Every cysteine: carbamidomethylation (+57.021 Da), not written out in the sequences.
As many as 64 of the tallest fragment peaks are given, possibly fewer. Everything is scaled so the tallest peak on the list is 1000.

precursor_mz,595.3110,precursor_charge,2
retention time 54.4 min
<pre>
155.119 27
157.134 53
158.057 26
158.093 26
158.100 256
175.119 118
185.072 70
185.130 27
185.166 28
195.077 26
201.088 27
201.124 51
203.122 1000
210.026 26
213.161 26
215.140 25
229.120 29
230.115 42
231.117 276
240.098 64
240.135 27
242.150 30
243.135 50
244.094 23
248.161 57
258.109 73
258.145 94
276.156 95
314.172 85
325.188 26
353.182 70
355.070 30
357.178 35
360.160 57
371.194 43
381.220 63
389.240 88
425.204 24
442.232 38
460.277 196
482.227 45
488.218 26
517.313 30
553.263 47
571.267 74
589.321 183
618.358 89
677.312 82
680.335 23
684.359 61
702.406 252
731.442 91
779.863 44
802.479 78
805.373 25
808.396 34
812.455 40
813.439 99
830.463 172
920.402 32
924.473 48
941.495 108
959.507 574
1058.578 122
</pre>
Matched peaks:
276.156  y2
389.240  y3
460.277  y4
589.321  y5
702.406  y6
830.463  y7
959.507  y8
1058.578  y9
231.117  b2
360.160  b3
488.218  b4
258.145  y2-H2O
812.455  y7-H2O
813.439  y7-NH3
941.495  y8-H2O
203.122  a2
157.134  int AI-CO
185.130  int AI
201.088  int EA
201.124  int VE-CO
215.140  int LE-CO
229.120  int VE
230.115  int EQ-CO
240.098  int EQ-H2O
242.150  int QL
243.135  int LE
258.109  int EQ
314.172  int LEA
353.182  int EQL-H2O
357.178  int VEQ
371.194  int EQL
442.232  int QLEA
Peptide: MVEQLEAIEK (confidence 0.99)
Mods: none
Theoretical neutral mass: 1188.6060 Da
Mass error: +1.2 ppm
Matched intensity: 71%
Bond coverage: 8 of 9
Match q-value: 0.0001
Observed mass: 1188.607 Da
Order not shown by the fragments: E9-K10

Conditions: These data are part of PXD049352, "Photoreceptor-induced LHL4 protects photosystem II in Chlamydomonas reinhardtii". Biological source: Chlamydomonas reinhardtii. Enzyme: trypsin. The spectra were recorded on Orbitrap Exploris 480.